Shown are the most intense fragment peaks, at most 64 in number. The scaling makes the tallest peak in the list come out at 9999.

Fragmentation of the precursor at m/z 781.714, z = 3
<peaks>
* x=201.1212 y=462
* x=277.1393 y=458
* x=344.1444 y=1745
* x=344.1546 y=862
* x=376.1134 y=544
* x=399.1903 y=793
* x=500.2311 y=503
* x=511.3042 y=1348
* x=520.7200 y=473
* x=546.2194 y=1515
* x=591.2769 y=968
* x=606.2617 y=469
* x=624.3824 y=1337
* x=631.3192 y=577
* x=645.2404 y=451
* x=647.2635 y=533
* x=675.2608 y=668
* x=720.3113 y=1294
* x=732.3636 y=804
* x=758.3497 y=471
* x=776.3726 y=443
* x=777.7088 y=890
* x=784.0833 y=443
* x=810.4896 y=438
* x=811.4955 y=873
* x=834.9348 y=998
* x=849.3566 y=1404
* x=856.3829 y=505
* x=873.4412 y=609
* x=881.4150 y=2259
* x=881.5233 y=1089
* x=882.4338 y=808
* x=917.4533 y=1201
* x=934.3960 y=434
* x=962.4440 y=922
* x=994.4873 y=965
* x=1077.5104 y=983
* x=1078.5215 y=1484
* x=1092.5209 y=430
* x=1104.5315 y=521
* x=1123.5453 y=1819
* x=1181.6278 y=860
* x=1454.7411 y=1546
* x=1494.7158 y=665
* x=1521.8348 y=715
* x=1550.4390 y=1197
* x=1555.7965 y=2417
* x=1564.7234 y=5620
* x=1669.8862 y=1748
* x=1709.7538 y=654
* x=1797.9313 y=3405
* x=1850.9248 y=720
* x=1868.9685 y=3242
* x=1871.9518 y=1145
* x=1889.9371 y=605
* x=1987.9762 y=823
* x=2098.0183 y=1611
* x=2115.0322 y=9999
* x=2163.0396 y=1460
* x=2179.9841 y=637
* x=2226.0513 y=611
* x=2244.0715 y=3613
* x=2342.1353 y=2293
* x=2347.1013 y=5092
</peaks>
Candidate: VEDMAELTC[Carbamidomethyl]LNE[Carbamidomethyl]ASVLHNLK
Conf.: 75%
Peak assignments: {"a2": 201.1212, "b3": 344.1444, "y4": 511.3042, "b5": 546.2194, "y5": 624.3824, "b6": 675.2608, "y7": 810.4896, "y14++": 834.9348, "y8": 881.5233, "y10": 1181.6278, "y12": 1454.7411, "y13": 1555.7965, "y15": 1797.9313, "y16-H2O": 1850.9248, "y16": 1868.9685, "y18-NH3": 2098.0183, "y18": 2115.0322, "b19-NH3": 2179.9841, "y19-H2O": 2226.0513, "y19": 2244.0715}

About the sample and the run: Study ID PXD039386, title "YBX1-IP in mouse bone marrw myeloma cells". Derived from Mus musculus. Recorded for this sample: material: bone marrow myeloma cells; treatment: immunoprecipitation with anti-YBX1 antibody; extract: YBX1 immunoprecipitate, in-gel trypsin digest. Digestion of the proteins employed trypsin. Run on Q Exactive HF, fragmented with CID.